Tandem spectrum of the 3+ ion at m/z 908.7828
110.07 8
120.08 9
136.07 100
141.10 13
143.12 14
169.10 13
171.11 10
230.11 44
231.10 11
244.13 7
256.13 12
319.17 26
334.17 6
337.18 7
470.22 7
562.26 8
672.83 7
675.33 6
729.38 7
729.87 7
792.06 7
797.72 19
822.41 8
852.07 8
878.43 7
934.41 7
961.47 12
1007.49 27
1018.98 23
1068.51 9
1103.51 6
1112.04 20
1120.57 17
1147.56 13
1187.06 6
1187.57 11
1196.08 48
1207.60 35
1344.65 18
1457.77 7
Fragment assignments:
y3 +GSR 319.17
y5 +QD 562.26
y6 +I 675.33
y7 +F 822.41
y9 +GQ 1007.49
y10 +L 1120.57
y11 +S 1207.60
y12 +H 1344.65
y12^2 672.83
y13 +L 1457.77
y13^2 729.38
y17^2 961.47
y18^2 +D 1018.98
y19^2 +V 1068.51
y20^2 +S 1112.04
y21^2 +A 1147.56
y22^2 +P 1196.08
y22^3 797.72
y23^3 +Y 852.07
b2 +GI 171.11
b3 +Y 334.17
y20-NH3^2 1103.51
y22-H2O^2 1187.06
y22-NH3^2 1187.57
a2 143.12
internal PA-CO 141.10
internal PA 169.10
internal PAS 256.13
internal PASVD 470.22
immonium H 110.07
immonium F 120.08
immonium Y 136.07
Hits:
#1 GIYPASVDFTTDLHSLGQFIQDGSR [0.99]
Mods: none
Chemical formula: C121H182N32O40
Calculated monoisotopic mass: 2723.3191 Da
Error: +2.7 ppm
Intensity explained: 85%
Protein's organism: Blautia producta
Precursor neutral mass: 2723.327 Da
Order taken from the database: G1-I2, F9-D12, G17-Q18, Q21-D22, G23-R25

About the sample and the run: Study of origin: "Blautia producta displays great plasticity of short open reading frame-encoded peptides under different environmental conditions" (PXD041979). Sample source (organism): Blautia producta ATCC 27340 = DSM 2950. Cells were lysed by freeze-thaw in guanidine buffer. Large proteins were depleted by ACN precipitation with NaCl/TFA (acidic) or TEAB (basic). Samples were trypsin-digested for bottom-up C18 nanoLC-MS/MS (Q Exactive Plus, DDA HCD) or run intact by top-down C4 LC-FAIMS-MS/MS (Orbitrap Fusion Lumos). Recorded for this sample: strain: DSM 2950; genome: CP039126; material: cells; time: exponential phase; medium: YCFA; extract: low-molecular-weight fraction, basic depletion (ACN/TEAB). Proteins were digested with trypsin. Ions fragmented via HCD.